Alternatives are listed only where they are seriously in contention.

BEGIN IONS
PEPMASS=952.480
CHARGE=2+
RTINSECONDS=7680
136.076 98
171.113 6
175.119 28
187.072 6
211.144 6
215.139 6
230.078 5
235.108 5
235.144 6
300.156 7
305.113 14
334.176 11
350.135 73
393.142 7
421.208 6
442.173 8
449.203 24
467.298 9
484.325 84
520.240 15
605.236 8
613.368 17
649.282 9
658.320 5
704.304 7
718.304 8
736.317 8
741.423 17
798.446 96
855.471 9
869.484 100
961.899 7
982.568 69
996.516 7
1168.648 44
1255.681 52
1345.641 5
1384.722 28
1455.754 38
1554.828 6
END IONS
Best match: DAYVAESWLAGQEPLVR
Confidence: very strong
Modifications: none
Theoretical neutral mass: 1902.9476 Da
Explained intensity: 90%
Backbone bonds with an ion: 13 of 16
Source protein: Spectrin beta chain (sptbn2, A0A8C4DBY1)
Protein positions: 2062-2078
Organism: Dicentrarchus labrax
Order not shown by the fragments: D1-A2, P14-V16
Peak labels: immonium Y at 136.076, VA internal at 171.113, y1 at 175.119, b2 at 187.072, PL internal at 211.144, AY internal at 235.108, VAE internal at 300.156, AYV internal at 334.176, b3 at 350.135, a4 at 421.208, b4 at 449.203, y4-NH3 at 467.298, y4 at 484.325, b5 at 520.240, y5 at 613.368, b6 at 649.282, b7-H2O at 718.304, b7 at 736.317, y6 at 741.423, y7 at 798.446, y8 at 869.484, y9 at 982.568, y10 at 1168.648, y11 at 1255.681, y12 at 1384.722, y13 at 1455.754, y14 at 1554.828

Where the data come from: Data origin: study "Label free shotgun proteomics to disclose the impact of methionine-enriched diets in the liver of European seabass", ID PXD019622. Species sampled: Dicentrarchus labrax. Conditions of this sample: material: liver; time: 85 days of feeding. Digestion was done with trypsin. Instrument | Q Exactive.